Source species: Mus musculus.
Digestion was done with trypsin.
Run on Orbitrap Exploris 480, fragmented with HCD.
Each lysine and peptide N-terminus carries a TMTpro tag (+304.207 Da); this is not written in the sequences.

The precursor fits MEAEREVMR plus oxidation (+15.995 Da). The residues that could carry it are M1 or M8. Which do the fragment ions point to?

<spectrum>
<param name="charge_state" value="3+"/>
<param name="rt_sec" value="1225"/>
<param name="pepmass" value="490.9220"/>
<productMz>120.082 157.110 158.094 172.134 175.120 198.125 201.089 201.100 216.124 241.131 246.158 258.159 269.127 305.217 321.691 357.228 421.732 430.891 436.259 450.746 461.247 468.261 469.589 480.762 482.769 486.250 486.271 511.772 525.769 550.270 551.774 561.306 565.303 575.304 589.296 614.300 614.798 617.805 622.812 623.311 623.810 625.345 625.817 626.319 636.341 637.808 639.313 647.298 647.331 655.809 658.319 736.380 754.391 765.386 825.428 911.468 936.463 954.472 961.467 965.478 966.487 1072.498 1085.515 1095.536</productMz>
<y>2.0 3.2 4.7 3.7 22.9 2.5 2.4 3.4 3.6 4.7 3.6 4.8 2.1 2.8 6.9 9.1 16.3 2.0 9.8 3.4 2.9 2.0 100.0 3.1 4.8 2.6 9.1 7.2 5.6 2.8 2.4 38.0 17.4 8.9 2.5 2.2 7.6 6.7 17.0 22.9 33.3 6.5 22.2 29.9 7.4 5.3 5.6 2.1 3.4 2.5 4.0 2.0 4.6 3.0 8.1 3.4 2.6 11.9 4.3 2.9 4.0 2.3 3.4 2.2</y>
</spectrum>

M8 carries the modification: MEAEREVM[Oxidation]R. Looking at b1 at 436.259, b2 at 565.303 and b7^2 at 575.304, the match is with M8, not with M1.

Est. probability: 99%
Matched peaks: 175.12: y1, 550.27: y4, 436.26: b1, 565.30: b2, 636.34: b3, 765.39: b4, 461.25: b5^2, 525.77: b6^2, 575.30: b7^2, 157.11: y1-H2O, 158.09: y1-NH3, 258.16: y2-CH4SO, 357.23: y3-CH4SO, 486.27: y4-CH4SO, 469.59: prec-CH4SO^3, 305.22: cleaved tag